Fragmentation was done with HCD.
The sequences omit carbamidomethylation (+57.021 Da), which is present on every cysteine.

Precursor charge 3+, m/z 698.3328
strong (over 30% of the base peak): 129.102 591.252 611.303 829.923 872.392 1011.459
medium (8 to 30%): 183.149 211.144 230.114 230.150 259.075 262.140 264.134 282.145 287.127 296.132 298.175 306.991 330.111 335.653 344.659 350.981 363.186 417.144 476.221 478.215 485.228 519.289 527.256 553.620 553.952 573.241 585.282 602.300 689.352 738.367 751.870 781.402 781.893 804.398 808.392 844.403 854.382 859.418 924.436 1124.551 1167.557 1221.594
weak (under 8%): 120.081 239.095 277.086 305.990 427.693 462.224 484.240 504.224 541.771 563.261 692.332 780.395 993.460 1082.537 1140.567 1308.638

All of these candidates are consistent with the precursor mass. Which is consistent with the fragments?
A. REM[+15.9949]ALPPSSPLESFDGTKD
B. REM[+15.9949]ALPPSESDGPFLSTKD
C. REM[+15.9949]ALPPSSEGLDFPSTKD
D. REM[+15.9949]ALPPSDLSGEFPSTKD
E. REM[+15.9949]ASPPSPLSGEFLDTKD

Best fit: E
Ion matches (b and y): 6 for A, 3 for B, 3 for C, 3 for D and 21 for E.

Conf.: near certain
Interpreted peaks: 262.140 is y2, 363.186 is y3, 478.215 is y4, 738.367 is y6, 924.436 is y8, 1011.459 is y9, 1124.551 is y10, 1221.594 is y11, 611.303 is y11++, 1308.638 is y12, 751.870 is y14++, 504.224 is b4, 591.252 is b5, 296.132 is b5++, 344.659 is b6++, 872.392 is b8, 485.228 is b9++, 1082.537 is b10, 541.771 is b10++, 585.282 is b11++, 808.392 is b15++, 993.460 is y9-H2O, 602.300 is y11-H2O++, 527.256 is b5-CH4SO, 573.241 is b5-H2O, 287.127 is b5-H2O++, 335.653 is b6-H2O++, 854.382 is b8-H2O, 427.693 is b8-H2O++, 476.221 is b9-H2O++, 563.261 is a5, 844.403 is a8, 692.332 is parent-H2O+++, 183.149 is PL-CO internal, 211.144 is PL internal, 230.150 is TK internal, 259.075 is EM[+15.9949]-H2O internal, 264.134 is SPP-H2O internal, 277.086 is EM[+15.9949] internal, 282.145 is SPP internal, 298.175 is SPL internal, 484.240 is PLSGE internal, 120.081 is immonium F